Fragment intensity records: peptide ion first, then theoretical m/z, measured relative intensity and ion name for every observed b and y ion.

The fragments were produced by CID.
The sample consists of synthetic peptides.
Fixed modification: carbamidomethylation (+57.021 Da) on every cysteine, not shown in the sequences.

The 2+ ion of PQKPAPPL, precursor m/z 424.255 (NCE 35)
132.102 3% = y1,
226.119 35% = b2,
229.155 46% = y2,
261.655 2% = b5++,
310.182 15% = b6++,
311.700 1% = y6++,
326.207 100% = y3,
354.214 17% = b3,
358.708 65% = b7++,
375.729 2% = y7++,
397.245 3% = y4,
451.266 14% = b4,
494.297 13% = y5,
522.303 45% = b5,
619.356 25% = b6,
622.392 41% = y6,
716.409 5% = b7,
750.451 15% = y7

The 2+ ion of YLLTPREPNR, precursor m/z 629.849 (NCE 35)
277.155 23% = b2,
336.183 4% = y5++,
372.724 2% = b6++,
384.709 13% = y6++,
386.215 92% = y3,
390.239 8% = b3,
435.233 4% = y7++,
491.286 10% = b4,
515.257 15% = y4,
542.793 6% = b9++,
548.317 10% = y9++,
588.339 4% = b5,
671.358 2% = y5,
744.440 8% = b6,
768.411 13% = y6,
869.459 6% = y7,
873.483 100% = b7,
982.543 6% = y8,
1084.579 27% = b9

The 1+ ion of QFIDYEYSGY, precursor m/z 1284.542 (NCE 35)
389.218 2% = b3,
489.198 7% = y4,
504.245 4% = b4,
618.241 6% = y5,
667.309 10% = b5,
781.304 8% = y6,
796.351 27% = b6,
896.331 8% = y7,
959.415 39% = b7,
1009.415 9% = y8,
1046.447 35% = b8,
1103.468 100% = b9,
1156.483 1% = y9

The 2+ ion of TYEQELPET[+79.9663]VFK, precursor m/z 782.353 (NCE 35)
265.118 3% = b2,
294.181 8% = y2,
394.161 6% = b3,
400.683 2% = y6++,
457.225 1% = y7++,
521.746 3% = y8++,
522.219 7% = b4,
574.264 3% = y4,
585.776 1% = y9++,
650.297 7% = y10++,
651.262 24% = b5,
703.306 10% = y5,
731.829 4% = y11++,
764.346 100% = b6,
800.359 77% = y6,
861.399 3% = b7,
913.443 28% = y7,
990.441 4% = b8,
1042.486 4% = y8,
1170.544 3% = y9,
1171.455 1% = b9,
1270.524 2% = b10,
1299.587 6% = y10,
1417.592 5% = b11

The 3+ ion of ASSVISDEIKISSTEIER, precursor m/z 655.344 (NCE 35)
304.162 5% = y2,
345.177 9% = b4,
411.204 4% = y7++,
417.246 16% = y3,
458.261 11% = b5,
467.746 5% = y8++,
515.774 7% = b10++,
531.793 15% = y9++,
545.293 4% = b6,
546.288 18% = y4,
572.316 15% = b11++,
588.335 7% = y10++,
615.832 22% = b12++,
647.336 27% = y5,
709.872 2% = b14++,
710.370 16% = y12++,
734.368 29% = y6,
753.886 69% = y13++,
774.394 15% = b15++,
789.362 5% = b8,
810.428 100% = y14++,
821.400 18% = y7,
830.936 5% = b16++,
859.962 27% = y15++,
895.457 11% = b17++,
902.447 7% = b9,
903.478 60% = y16++,
934.484 7% = y8,
946.994 7% = y17++,
1030.542 7% = b10,
1143.626 4% = b11